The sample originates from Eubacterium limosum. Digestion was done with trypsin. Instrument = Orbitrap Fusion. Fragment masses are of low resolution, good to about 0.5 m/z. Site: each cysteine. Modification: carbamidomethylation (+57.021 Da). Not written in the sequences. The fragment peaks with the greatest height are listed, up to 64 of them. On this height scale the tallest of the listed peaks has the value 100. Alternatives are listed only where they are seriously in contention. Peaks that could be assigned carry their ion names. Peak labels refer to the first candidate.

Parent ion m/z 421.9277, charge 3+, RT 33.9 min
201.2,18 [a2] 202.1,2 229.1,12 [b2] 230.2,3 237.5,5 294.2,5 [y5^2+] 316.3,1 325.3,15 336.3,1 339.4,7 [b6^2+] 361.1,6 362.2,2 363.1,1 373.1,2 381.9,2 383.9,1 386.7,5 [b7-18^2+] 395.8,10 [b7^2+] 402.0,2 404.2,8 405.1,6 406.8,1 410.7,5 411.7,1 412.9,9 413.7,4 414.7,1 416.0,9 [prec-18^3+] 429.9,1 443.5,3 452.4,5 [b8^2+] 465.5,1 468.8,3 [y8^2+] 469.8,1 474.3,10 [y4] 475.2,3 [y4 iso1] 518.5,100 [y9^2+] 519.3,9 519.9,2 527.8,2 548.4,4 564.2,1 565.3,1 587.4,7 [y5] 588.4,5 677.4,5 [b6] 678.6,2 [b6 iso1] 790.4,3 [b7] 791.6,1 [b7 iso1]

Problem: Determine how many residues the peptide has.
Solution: The peptide is 11 residues long.

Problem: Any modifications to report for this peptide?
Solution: No.

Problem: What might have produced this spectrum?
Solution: DLVHVIILVDK
Posterior probability: 99%

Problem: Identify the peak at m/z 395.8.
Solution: m/z 395.8 represents b7^2+, namely the first 7 residues (DLVHVII), charge 2+.